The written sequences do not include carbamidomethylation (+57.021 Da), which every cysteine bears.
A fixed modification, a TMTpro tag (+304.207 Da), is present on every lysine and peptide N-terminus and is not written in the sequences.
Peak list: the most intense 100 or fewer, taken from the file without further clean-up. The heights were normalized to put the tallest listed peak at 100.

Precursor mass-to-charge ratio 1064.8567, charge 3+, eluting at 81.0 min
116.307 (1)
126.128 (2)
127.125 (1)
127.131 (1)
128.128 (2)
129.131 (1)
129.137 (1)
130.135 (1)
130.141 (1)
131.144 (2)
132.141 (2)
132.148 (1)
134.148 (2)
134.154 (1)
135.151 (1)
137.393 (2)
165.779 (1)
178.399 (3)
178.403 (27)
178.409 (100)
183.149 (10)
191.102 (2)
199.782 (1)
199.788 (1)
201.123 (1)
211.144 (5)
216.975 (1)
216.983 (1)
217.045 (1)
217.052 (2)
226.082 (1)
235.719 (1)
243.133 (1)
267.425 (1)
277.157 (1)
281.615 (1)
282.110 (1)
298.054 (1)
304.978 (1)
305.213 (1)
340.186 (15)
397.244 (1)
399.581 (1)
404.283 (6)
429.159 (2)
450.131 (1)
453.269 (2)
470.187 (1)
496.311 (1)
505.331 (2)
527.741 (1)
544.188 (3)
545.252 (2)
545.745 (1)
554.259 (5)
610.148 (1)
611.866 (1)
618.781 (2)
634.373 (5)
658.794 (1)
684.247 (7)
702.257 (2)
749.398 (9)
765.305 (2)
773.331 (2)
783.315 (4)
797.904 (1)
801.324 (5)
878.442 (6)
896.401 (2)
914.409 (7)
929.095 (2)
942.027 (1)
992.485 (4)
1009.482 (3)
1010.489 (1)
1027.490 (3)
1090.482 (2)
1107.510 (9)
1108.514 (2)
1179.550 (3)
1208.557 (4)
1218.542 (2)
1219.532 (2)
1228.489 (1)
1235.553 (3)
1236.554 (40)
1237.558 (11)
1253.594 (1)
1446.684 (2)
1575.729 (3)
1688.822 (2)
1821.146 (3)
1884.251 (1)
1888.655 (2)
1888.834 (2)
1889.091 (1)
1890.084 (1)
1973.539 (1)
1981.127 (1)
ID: VTEDENDEPIEIPSEDDGTVLLSTVTA
Confidence: probable
Mods: only the fixed ones | Matched intensity: 38% | Bond coverage: 12 of 26 | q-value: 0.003 | Species: Homo sapiens | Specificity: one end was not made by the enzyme | Order not shown by the fragments: P9-I10, P13-V25, T26-A27
Labelled peaks: y2 = 191.102, b1 = 404.283, b2 = 505.331, b3 = 634.373, b4 = 749.398, b5 = 878.442, b6 = 992.485, b7 = 1107.510, b8 = 1236.554, b10 = 1446.684, b11 = 1575.729, b12 = 1688.822, b7-NH3 = 1090.482, b8-H2O = 1218.542, a8 = 1208.557, int EPI = 340.186, int PSED = 429.159, int PIEI = 453.269, int PSEDD = 544.188, cleaved tag = 305.213, reporter = 126.128, reporter = 127.125, reporter = 127.131, reporter = 128.128, reporter = 129.131, reporter = 129.137, reporter = 130.135, reporter = 130.141, reporter = 131.144, reporter = 132.141, reporter = 132.148, reporter = 134.148, reporter = 134.154, reporter = 135.151, b7+i = 1108.514, b8+i = 1237.558

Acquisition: The sample originates from Homo sapiens. The digesting enzyme was trypsin. Spectra from Orbitrap Fusion Lumos, fragmentation method HCD.